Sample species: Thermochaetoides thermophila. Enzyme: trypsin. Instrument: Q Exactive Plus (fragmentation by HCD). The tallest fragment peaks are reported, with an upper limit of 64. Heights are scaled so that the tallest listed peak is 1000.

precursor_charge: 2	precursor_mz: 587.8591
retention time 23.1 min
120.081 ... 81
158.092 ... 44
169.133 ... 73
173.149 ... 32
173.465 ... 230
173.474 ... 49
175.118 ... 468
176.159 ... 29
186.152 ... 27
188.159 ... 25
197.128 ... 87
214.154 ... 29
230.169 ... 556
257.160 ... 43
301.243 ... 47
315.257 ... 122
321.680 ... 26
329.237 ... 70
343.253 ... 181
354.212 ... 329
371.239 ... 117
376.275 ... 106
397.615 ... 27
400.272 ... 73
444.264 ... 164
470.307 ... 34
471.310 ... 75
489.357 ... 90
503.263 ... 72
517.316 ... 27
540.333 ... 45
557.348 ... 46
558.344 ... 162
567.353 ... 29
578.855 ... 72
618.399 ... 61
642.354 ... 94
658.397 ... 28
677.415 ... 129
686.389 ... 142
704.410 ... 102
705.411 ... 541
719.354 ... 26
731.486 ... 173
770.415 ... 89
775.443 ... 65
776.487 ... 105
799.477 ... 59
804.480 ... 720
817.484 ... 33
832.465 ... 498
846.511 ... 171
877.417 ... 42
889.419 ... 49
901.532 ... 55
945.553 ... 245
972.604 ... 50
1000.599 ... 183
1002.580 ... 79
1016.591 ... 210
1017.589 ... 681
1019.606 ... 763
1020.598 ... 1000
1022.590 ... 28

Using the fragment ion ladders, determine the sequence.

From precursor m/z 587.8591 and charge 2+, the neutral mass comes to 1173.704 Da.

y series, C-terminal residue first, counted from water plus a proton (19.018):
y1 175.118: +156.100 = R
y3 371.239: +196.121 = a gap, perhaps P + V
y4 470.307: +99.068 = V
y6 704.410: +234.103 = a gap, perhaps A + Y, or F + S, or H + P
y7 775.443: +71.033 = A
y8 832.465: +57.022 = G
Between the last y ion and the whole peptide (MH+): 342.25 = L/I with the terminal +229.16

From the N-terminus, the b series, with one proton (1.007) as its origin:
b1 343.253: +342.246 = L/I with the terminal +229.16
b2 400.272: +57.019 = G
b3 471.310: +71.038 = A
b4 558.344: +87.034 = S
b5 705.411: +147.067 = F
b6 804.480: +99.069 = V
b7 901.532: +97.052 = P
b8 1000.599: +99.067 = V
Spacing between the final b ion and MH+ minus water: 156.10 = R

The peptide (+229.16)-LGASFVPVR is the match, with a theoretical mass of 1173.707 Da. Caveat: nothing in these steps tells L from I.

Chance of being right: 99%
Marked peaks: 120.081 imm(F); 158.092 y1-NH3; 169.133 int VP-CO; 175.118 y1; 197.128 int VP; 230.169 cleaved tag; 257.160 y2-NH3; 315.257 a1; 343.253 b1; 354.212 y3-NH3; 371.239 y3; 400.272 b2; 470.307 y4; 471.310 b3; 540.333 b4-H2O; 558.344 b4; 578.855 prec-H2O 2+; 677.415 a5; 686.389 y6-H2O; 704.410 y6; 705.411 b5; 775.443 y7; 776.487 a6; 804.480 b6; 832.465 y8; 901.532 b7; 972.604 a8; 1000.599 b8